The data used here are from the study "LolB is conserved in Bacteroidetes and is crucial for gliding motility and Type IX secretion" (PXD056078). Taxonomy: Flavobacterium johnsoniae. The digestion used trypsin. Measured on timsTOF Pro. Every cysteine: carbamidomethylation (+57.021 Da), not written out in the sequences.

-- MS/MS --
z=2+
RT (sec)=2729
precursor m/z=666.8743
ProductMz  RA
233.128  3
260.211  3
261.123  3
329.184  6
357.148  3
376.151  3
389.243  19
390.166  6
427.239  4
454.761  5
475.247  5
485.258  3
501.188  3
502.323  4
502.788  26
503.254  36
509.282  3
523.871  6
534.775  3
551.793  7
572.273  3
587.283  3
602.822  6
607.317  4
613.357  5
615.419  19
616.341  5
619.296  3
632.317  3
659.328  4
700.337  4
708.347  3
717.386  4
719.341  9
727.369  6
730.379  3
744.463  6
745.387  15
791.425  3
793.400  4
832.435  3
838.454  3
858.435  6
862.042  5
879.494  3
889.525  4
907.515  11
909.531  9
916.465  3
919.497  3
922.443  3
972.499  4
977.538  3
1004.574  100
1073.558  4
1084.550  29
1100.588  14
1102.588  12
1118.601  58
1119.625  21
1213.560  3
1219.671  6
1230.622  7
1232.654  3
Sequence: ITNPYELIELK
Confidence: very strong, 99%
Molecular formula: C62H101N13O19
Monoisotopic mass: 1331.7337 Da
Share of listed intensity explained: 58%
Cleavages seen: 9 of 10
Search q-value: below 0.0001
Measured neutral mass: 1331.734 Da
Residues whose order the peaks leave open: L10-K11
Labelled peaks: int(PY-CO) 233.128; int(PY) 261.123; b3 329.184; y3 389.243; int(PYE) 390.166; y4 502.323; y8++ 502.788; int(PYEL) 503.254; b5-NH3 572.273; y5 615.419; int(PYELI) 616.341; b6-H2O 700.337; y6 744.463; y7-H2O 889.525; y7 907.515; y8 1004.574; b9 1073.558; y9-H2O 1100.588; y9 1118.601; y10 1219.671